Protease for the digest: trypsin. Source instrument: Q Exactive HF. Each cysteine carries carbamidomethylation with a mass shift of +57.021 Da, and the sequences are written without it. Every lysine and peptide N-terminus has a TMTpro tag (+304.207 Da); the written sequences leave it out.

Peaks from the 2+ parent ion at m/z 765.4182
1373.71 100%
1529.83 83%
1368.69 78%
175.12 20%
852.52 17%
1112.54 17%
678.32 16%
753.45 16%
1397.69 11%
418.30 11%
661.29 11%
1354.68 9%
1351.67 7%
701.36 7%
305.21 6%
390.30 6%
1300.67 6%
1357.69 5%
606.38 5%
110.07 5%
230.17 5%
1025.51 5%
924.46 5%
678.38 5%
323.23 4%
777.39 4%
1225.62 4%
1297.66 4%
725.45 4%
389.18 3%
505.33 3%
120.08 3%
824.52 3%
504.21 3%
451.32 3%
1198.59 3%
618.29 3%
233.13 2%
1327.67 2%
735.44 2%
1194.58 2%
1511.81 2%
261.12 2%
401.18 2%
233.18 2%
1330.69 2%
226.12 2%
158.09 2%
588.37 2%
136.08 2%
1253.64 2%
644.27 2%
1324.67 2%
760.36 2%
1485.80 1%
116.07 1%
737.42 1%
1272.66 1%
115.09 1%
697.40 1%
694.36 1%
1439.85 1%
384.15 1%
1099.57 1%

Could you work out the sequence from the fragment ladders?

For the precursor at m/z 765.4182 in charge state 2+, the neutral mass is 1528.822 Da.

The y series is read from the C-terminus and starts from water plus a proton (19.018):
y1 175.12: +156.10 = R
y(n) 678.32: +503.20 = an open gap
y(n) 777.39: +99.07 = V
y(n) 924.46: +147.07 = F
y(n) 1025.51: +101.05 = T
y(n) 1112.54: +87.03 = S
From the last y ion to the intact peptide (MH+): 417.29 = L/I with the terminal +304.21

Stepping through the b ions from the N-terminus, beginning from a proton (1.007):
b1 418.30: +417.29 = L/I with the terminal +304.21
b2 505.33: +87.03 = S
b3 606.38: +101.05 = T
b4 753.45: +147.07 = F
b5 852.52: +99.07 = V

Partial sequence: LSTFV[gap 503.20]R. Read L as L or I.

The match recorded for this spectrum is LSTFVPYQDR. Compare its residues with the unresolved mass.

503.20 = PYQD (calculated 503.202)
Peptide mass: 1528.821 Da (calculated).

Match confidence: 99%
Fragment ions: imm F 120.08, imm Y 136.08, y1-NH3 158.09, y1 175.12, tag ion 305.21, int PYQ 389.18, a1 390.30, y3-NH3 401.18, b1 418.30, int PYQD 504.21, b2 505.33, b3-H2O 588.37, b3 606.38, y5-NH3 661.29, y5 678.32, a4 725.45, b4-H2O 735.44, b4 753.45, y6-NH3 760.36, y6 777.39, a5 824.52, b5 852.52, y7 924.46, y8 1025.51, y9 1112.54, parent 1529.83